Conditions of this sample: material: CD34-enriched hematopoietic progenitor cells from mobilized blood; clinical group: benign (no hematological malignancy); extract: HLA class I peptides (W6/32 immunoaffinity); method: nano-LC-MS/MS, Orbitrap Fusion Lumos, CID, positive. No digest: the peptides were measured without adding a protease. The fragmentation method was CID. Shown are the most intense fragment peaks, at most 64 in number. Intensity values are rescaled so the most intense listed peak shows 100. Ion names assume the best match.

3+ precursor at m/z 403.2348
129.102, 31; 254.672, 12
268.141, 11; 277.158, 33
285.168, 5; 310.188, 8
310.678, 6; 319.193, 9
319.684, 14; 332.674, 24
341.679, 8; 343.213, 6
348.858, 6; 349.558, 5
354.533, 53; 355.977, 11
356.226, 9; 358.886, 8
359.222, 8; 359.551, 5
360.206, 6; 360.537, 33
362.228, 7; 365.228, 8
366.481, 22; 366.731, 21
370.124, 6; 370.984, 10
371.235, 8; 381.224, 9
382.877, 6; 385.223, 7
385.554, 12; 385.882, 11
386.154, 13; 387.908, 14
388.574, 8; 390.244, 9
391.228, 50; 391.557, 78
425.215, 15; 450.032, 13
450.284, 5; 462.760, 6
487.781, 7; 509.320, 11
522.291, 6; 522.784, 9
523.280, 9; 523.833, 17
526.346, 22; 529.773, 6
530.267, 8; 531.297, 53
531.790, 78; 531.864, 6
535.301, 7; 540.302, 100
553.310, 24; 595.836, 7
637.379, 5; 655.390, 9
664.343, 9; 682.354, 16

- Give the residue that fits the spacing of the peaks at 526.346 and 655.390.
  The observed gap, 129.044, agrees with the residue mass of glutamate (E), 129.043.

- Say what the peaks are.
  390.24,y3+ +RSK
553.31,y4+ +Y
277.16,y4++
682.35,y5+ +E
341.68,y5++
285.17,b2+ +QR
526.35,b4+ +LK
655.39,b5+ +E
487.78,b7++ +YR
531.30,b8++ +S
129.10,y1-H2O+
535.30,y4-H2O+
664.34,y5-H2O+
332.67,y5-H2O++
268.14,b2-NH3+
381.22,b3-NH3+
509.32,b4-NH3+
254.67,b4-H2O++
637.38,b5-H2O+
319.19,b5-H2O++
319.68,b5-NH3++
522.29,b8-H2O++
522.78,b8-NH3++

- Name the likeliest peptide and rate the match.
  QRLKEYRSK
Confidence in the match: secure, 99%

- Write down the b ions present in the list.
  b2, b4, b5, b7 and b8.

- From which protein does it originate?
  Large ribosomal subunit protein eL13 (RPL13, P26373), residues 115 to 123.

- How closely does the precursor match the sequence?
  Computed m/z 403.2350, giving -0.6 ppm error.

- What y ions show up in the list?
  y3, y4 and y5.